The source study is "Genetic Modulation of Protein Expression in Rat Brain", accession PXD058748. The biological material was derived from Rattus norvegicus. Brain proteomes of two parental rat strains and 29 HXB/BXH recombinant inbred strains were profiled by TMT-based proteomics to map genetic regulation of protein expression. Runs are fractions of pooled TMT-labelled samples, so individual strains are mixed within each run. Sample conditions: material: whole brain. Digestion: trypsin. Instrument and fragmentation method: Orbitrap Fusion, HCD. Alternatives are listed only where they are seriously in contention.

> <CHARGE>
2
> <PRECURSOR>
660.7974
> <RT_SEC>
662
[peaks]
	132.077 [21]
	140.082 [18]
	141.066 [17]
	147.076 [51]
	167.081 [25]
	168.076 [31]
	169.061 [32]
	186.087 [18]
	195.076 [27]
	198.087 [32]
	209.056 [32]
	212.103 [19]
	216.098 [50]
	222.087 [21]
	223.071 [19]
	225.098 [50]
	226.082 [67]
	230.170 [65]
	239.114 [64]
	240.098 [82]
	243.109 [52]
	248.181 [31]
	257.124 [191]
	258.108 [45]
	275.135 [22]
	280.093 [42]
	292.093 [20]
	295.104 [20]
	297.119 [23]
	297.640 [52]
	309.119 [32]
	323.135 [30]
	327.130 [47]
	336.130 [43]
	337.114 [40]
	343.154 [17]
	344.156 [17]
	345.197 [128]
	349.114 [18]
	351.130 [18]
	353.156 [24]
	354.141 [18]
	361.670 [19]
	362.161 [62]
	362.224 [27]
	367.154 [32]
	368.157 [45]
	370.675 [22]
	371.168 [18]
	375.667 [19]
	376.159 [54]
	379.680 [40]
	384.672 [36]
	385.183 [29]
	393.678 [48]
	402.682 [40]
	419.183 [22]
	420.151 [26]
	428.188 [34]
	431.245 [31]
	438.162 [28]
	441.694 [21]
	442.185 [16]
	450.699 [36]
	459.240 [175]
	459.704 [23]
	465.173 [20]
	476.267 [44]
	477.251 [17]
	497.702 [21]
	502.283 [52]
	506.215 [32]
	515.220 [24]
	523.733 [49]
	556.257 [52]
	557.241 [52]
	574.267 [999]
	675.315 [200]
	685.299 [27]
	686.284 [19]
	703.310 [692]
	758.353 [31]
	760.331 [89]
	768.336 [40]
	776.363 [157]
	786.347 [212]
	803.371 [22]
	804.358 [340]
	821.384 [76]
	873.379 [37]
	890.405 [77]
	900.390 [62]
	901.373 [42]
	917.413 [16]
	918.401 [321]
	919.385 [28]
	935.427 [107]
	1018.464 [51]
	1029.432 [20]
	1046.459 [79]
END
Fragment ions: 147.076 -> y2 +GA, 275.135 -> y3 +Q, 345.197 -> b1 +[+229.1629]-D, 459.240 -> b2 +N, 574.267 -> b3 +D, 703.310 -> b4 +E, 804.358 -> b5 +T, 918.401 -> b6 +N, 1046.459 -> b7 +Q, 257.124 -> y3-H2O, 258.108 -> y3-NH3, 385.183 -> y4-H2O, 556.257 -> b3-H2O, 557.241 -> b3-NH3, 685.299 -> b4-H2O, 686.284 -> b4-NH3, 786.347 -> b5-H2O, 900.390 -> b6-H2O, 901.373 -> b6-NH3, 1029.432 -> b7-NH3, 431.245 -> a2, 675.315 -> a4, 776.363 -> a5, 890.405 -> a6, 1018.464 -> a7, 186.087 -> int. QG, 198.087 -> int. TN-H2O, 216.098 -> int. TN, 243.109 -> int. NQ, 344.156 -> int. TNQ, 371.168 -> int. NQQ, 428.188 -> int. NQQG, 230.170 -> tag ion
Assignment: [+229.1629]-DNDETNQQGA
Confidence: 99%
Other candidates: none
Chemical formula: C48[13C]4H82N15[15N]O24
Theoretical neutral mass: 1319.5792 Da
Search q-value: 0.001
Species: Rattus norvegicus
Observed mass: 1319.580 Da
Order taken from the database: G9-A10